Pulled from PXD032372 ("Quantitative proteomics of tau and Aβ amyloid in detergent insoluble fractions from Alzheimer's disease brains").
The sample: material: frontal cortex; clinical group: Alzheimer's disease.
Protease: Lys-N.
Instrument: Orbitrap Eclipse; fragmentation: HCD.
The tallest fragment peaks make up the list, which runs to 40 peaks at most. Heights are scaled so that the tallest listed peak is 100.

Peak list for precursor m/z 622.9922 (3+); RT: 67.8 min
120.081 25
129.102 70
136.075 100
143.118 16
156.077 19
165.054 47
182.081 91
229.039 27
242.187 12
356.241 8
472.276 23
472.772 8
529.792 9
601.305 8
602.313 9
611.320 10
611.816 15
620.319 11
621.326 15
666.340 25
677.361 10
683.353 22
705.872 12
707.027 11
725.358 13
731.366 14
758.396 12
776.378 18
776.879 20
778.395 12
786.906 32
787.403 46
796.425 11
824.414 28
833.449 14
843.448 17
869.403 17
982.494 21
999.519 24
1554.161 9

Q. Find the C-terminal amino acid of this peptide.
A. Tyrosine, i.e. Y.

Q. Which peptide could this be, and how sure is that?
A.
#1 KARPDDGELKELYGLY, 99%

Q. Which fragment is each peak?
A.
136.08	Imm-Y
182.08	y1+
242.19	LK internal
356.24	b3+
611.32	b11-H2O++
611.82	b11-H2O++ M+1
620.32	b11++
683.35	b6+
758.40	b13++
778.40	b14-NH3++
786.91	b14++
787.40	b14++ M+1
843.45	b15++
869.40	b8+
982.49	b9+

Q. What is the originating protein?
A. Acyl-CoA-binding domain-containing protein 7 (ACBD7, Q8N6N7), residues 18 to 33.

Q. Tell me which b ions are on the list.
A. b3, b6, b8, b9, b11, b13, b14 and b15.

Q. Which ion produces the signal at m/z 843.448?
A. m/z 843.448: b15++, the first 15 residues (KARPDDGELKELYGL), charge 2+.

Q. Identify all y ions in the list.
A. y1.